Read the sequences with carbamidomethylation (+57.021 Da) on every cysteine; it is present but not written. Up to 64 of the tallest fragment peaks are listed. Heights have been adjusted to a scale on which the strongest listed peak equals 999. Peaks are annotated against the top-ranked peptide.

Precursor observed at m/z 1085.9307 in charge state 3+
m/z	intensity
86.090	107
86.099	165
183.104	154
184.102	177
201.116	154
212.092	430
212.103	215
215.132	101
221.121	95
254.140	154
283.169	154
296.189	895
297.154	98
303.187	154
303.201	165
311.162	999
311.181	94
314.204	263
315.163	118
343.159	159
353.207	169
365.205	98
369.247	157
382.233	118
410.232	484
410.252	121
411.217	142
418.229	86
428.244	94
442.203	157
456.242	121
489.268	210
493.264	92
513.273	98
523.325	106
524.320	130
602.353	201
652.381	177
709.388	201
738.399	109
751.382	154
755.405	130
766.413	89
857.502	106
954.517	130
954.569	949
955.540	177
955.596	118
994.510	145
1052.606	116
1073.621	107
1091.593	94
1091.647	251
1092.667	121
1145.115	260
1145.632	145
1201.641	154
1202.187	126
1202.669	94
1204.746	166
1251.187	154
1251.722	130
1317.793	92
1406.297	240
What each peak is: 303.20 is y3, 418.23 is y4, 489.27 is y5, 602.35 is y6, 857.50 is y9, 954.57 is y10, 1317.79 is y13, 1145.12 is y23++, 1201.64 is y24++, 1251.19 is y25++, 314.20 is b3, 755.41 is b7, 1073.62 is y11-H2O, 738.40 is b7-NH3, 343.16 is int(GEGV), 369.25 is int(VVIG), 523.33 is int(PNVVI)
Leading candidate: VTIMPNVVIGEGVEIGENSLIHPGVVIADGVK - 0.90
Mods: none
Precursor error: +3.6 ppm
Matched intensity: 28%
Cleavages seen: 11 of 31
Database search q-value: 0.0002
From protein: UDP-3-O-acylglucosamine N-acyltransferase (lpxD, A0ABD6QXD4)
Observed mass: 3254.770 Da

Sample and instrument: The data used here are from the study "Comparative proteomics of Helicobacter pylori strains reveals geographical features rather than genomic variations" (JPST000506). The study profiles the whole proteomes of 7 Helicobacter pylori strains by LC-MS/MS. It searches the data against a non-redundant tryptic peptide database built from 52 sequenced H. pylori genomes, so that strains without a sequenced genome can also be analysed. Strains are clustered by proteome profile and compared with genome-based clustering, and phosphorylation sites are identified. The sample: organism: Helicobacter pylori. Peptides were produced with trypsin as the protease.